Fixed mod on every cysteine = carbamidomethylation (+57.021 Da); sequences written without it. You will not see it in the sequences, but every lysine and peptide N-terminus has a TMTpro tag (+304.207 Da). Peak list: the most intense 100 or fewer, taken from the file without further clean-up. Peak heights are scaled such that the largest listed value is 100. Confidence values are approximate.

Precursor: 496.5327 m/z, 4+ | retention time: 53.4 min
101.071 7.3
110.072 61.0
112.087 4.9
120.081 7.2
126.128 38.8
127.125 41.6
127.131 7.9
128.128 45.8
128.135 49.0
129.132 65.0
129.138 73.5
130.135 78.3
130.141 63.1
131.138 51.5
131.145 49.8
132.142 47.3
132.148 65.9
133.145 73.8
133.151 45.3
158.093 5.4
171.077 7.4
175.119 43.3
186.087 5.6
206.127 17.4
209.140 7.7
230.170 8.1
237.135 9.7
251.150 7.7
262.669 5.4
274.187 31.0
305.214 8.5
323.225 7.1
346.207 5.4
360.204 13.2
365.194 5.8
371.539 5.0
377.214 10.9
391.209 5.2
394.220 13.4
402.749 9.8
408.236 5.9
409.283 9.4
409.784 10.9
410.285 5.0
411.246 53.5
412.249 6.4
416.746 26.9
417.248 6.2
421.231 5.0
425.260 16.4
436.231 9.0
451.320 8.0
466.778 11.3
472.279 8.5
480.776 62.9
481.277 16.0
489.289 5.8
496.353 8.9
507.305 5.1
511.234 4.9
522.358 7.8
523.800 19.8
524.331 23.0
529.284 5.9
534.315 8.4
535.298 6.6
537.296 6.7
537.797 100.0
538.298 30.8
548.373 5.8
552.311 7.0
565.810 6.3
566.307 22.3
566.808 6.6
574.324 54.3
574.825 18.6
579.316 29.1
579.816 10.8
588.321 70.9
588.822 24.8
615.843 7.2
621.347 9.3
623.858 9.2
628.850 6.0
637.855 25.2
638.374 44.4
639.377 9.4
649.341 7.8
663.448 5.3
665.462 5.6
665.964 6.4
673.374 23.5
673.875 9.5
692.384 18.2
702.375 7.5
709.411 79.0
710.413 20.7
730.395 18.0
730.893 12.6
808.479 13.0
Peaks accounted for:
y1 +R 175.12
y2 +V 274.19
y3 +H 411.25
y3(2+) 206.13
y4 +L 524.33
y4(2+) 262.67
y5 +N 638.37
y6 +A 709.41
y7 +V 808.48
b3(2+) +ERE 360.20
b4(2+) +L 416.75
b5(2+) +Q 480.78
b6(2+) +N 537.80
b7(2+) +T 588.32
b8(2+) +V 637.86
b9(2+) +A 673.37
b10(2+) +N 730.40
y1-NH3 158.09
y3-NH3 394.22
y4-NH3 507.31
y5-NH3 621.35
y6-NH3 692.38
y11-H2O(2+) 623.86
b3-NH3 702.38
b4-NH3(2+) 408.24
b6-NH3(2+) 529.28
b7-H2O(2+) 579.32
b8-H2O(2+) 628.85
int. AN 186.09
int. HV-CO 209.14
int. HV 237.14
int. LH 251.15
int. NLH 365.19
int. ANLH 436.23
immonium Q 101.07
immonium H 110.07
immonium R-NH3 112.09
intact tag 305.21
tag reporter 126.13
tag reporter 127.13
tag reporter 127.13
tag reporter 128.13
tag reporter 128.14
tag reporter 129.13
tag reporter 129.14
tag reporter 130.14
tag reporter 130.14
tag reporter 131.14
tag reporter 131.15
tag reporter 132.14
tag reporter 132.15
tag reporter 133.15
tag reporter 133.15
y3 M+1 412.25
b4(2+) M+1 417.25
b5(2+) M+1 481.28
b6(2+) M+1 538.30
b7-H2O(2+) M+1 579.82
b7(2+) M+1 588.82
y5 M+1 639.38
b9(2+) M+1 673.88
y6 M+1 710.41
b10(2+) M+1 730.89
Best hit: ERELQNTVANLHVR - 0.99
Modified residues: only the fixed ones
Elemental formula: C78[13C]7H144N26[15N]2O26
Theoretical neutral mass: 1982.0982 Da
Share of listed intensity explained: 84%
Bonds covered: 11 of 13
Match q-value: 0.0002
Protein match: Secretory carrier-associated membrane protein 2 (SCAMP2, O15127)
Protein positions: 103-116
Measured neutral mass: 1982.102 Da
Residues whose order the peaks leave open: E1-E3

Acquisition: Sample details: organism: Homo sapiens; influenza A virus; strain: A549; material: cells; fraction: F14. Protease for the digest: trypsin. Fragmentation: HCD.